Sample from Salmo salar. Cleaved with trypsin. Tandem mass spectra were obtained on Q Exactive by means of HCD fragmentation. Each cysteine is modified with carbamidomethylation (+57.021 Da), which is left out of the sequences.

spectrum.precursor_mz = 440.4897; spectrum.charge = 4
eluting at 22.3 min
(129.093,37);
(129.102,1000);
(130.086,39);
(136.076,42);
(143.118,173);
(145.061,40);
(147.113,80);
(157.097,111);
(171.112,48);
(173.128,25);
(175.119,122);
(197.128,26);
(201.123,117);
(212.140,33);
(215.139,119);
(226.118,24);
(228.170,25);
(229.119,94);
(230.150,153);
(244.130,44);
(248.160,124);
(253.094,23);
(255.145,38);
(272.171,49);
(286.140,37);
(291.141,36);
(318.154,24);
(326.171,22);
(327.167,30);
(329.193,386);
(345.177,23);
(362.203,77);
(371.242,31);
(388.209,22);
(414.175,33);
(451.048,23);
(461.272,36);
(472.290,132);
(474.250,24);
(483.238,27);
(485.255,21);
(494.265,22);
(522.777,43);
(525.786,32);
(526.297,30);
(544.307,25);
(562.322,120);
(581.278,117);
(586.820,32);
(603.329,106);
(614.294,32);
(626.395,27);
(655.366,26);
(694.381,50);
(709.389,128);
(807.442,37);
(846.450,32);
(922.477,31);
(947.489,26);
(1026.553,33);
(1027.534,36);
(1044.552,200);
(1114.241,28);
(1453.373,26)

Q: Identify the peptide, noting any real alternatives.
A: SGVELTKPTHFTVNTK
Reliability: 99%
Other possibilities: nothing close

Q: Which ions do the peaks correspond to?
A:
y(1)-H2O: 129.102
y(1)-NH3: 130.086
b(2): 145.061
y(1): 147.113
b(3)-H2O: 226.118
y(2)-H2O: 230.150
b(3): 244.130
y(2): 248.160
internal GVE: 286.140
y(3)-NH3: 345.177
y(3): 362.203
y(4): 461.272
y(8)²⁺: 474.250
internal PTHF: 483.238
y(9)²⁺: 522.777
b(10)²⁺: 525.786
y(5)-H2O: 544.307
y(5): 562.322
y(10)²⁺: 586.820
y(6): 709.389
y(7): 846.450
y(8): 947.489
y(9): 1044.552

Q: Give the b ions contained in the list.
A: b2, b3 and b10.

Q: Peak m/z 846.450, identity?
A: The peak at m/z 846.450 is the ion y(7), which here means the last 7 residues (HFTVNTK), charge 1+.